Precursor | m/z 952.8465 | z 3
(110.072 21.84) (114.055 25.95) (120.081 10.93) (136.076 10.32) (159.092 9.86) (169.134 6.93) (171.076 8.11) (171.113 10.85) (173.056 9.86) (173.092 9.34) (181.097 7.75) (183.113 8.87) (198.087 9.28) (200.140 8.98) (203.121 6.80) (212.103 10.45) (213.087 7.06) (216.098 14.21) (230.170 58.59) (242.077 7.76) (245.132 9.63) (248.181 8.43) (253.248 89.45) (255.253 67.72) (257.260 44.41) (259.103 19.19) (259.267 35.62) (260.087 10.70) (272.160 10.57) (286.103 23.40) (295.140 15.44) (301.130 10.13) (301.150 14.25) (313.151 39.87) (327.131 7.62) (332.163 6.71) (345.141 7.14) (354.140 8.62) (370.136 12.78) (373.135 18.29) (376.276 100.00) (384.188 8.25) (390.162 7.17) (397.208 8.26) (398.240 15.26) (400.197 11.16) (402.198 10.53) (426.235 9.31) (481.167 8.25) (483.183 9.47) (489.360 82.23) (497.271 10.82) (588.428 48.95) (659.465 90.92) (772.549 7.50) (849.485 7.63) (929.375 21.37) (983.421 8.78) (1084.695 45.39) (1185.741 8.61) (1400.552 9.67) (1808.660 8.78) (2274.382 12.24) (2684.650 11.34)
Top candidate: [Acetyl]-AGDSQQNWVLMVTAQTPTNIAVIK[TMT6plex]
Certainty: 0.99
Other contenders: -
PTMs: acetylation on the N-terminus and a TMT 6/10/11-plex tag on K24; Formula: C123[13C]4H207N32[15N]O39S; Error: +4.3 ppm; Explained intensity: 57%; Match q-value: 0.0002; Source protein: Diphosphomevalonate decarboxylase (KIW84_066212, A0A9D5AAS8); Organism: Pisum sativum; Precursor neutral mass: 2855.518 Da
Marked peaks: y1 376.28, y4 659.47, y2 489.36, whole tag 230.17, y3 588.43, y8 1084.70, int(PTN) 313.15, b1 114.06, b3 286.10, b8 929.38, b4 373.14, int(PTN-18) 295.14, int(NIAV) 398.24, int(TAQ) 301.15, int(NWV) 400.20, int(PTNIA) 497.27, int(GDS) 260.09, int(VTA) 272.16, int(TAQT) 402.20, Imm-W 159.09, b5-18 483.18, int(PTNI) 426.24, y9 1185.74, b2 171.08, int(GDS-18) 242.08, y5 772.55, a4 345.14, int(MVT) 332.16

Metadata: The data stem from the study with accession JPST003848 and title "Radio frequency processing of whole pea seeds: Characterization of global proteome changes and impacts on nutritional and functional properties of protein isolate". Taxonomy: Lathyrus oleraceus subsp. oleraceus. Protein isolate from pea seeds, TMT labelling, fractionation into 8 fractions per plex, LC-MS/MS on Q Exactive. Conditions of this sample: material: seed protein isolate. The digest was prepared with trypsin. The mass spectrometer used for acquisition was Q Exactive.